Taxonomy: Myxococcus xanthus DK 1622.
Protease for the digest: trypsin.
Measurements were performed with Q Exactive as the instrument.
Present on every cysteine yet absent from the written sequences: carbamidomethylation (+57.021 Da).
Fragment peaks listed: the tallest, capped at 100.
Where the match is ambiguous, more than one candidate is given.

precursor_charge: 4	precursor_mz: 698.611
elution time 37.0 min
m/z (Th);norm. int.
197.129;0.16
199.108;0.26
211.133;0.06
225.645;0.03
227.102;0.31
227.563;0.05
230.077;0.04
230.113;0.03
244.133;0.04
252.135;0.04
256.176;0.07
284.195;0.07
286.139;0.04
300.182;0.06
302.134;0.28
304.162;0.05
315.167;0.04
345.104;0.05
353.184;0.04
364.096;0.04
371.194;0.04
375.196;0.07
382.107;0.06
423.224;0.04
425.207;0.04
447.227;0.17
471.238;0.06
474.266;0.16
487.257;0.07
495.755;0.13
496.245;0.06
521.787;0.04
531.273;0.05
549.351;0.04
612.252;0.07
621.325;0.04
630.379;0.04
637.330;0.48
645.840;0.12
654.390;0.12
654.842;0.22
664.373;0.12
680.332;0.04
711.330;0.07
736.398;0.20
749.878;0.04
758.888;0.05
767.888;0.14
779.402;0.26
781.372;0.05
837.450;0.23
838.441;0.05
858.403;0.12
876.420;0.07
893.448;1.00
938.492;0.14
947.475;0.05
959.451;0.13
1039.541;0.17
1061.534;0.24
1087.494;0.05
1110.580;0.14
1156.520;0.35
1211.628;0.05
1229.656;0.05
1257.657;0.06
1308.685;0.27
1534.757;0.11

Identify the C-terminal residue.
That is arginine (R).

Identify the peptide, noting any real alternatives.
{"RVPPVDDNPAPVPEPTATTTVYVAER": "99%"}

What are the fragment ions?
int(VP) = 197.13; int(PT) = 199.11; b4++ = 225.65; int(PE) = 227.10; int(DN) = 230.08; b2+ = 256.18; y2+ = 304.16; int(DDN) = 345.10; int(PTAT) = 371.19; y3+ = 375.20; int(PVPE) = 423.22; b8++ = 447.23; y4+ = 474.27; b9++ = 495.76; b10++ = 531.27; b5+ = 549.35; int(PVPEPT) = 621.33; y5+ = 637.33; y12-H2O++ = 645.84; y12++ = 654.84; b6+ = 664.37; y6+ = 736.40; y14-H2O++ = 758.89; y14++ = 767.89; b7+ = 779.40; y7+ = 837.45; b8-NH3+ = 876.42; b8+ = 893.45; y8+ = 938.49; y9+ = 1039.54; b10+ = 1061.53; y10+ = 1110.58; y11+ = 1211.63; a12+ = 1229.66; b12+ = 1257.66; y12+ = 1308.69; y14+ = 1534.76